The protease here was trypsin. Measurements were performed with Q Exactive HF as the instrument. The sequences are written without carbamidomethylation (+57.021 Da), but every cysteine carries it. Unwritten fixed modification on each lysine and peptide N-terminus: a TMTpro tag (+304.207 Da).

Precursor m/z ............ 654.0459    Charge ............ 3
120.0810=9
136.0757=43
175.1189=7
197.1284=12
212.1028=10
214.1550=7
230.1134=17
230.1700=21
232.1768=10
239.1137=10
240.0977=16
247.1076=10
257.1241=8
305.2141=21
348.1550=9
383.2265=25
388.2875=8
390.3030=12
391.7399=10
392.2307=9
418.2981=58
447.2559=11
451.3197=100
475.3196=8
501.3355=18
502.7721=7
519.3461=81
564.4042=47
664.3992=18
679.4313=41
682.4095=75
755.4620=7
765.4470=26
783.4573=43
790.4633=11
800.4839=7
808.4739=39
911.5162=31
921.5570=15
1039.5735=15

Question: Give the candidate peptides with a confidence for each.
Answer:
  LTYTQQLEDLK [firm, 99%]

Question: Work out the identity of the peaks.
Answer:
  451.3197 y1
  564.4042 y2
  679.4313 y3
  808.4739 y4
  921.5570 y5
  418.2981 b1
  519.3461 b2
  682.4095 b3
  783.4573 b4
  911.5162 b5
  1039.5735 b6
  790.4633 y4-H2O
  501.3355 b2-H2O
  664.3992 b3-H2O
  765.4470 b4-H2O
  390.3030 a1
  755.4620 a4
  212.1028 internal TQ-H2O
  230.1134 internal TQ
  257.1241 internal QQ
  136.0757 immonium Y
  305.2141 whole tag

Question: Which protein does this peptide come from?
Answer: Myosin-7 (Myh7, Q91Z83), residues 1306 to 1316.

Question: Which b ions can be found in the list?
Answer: b1, b2, b3, b4, b5 and b6.

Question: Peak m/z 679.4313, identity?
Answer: m/z 679.4313: y3, the last 3 residues (DLK), charge 1+.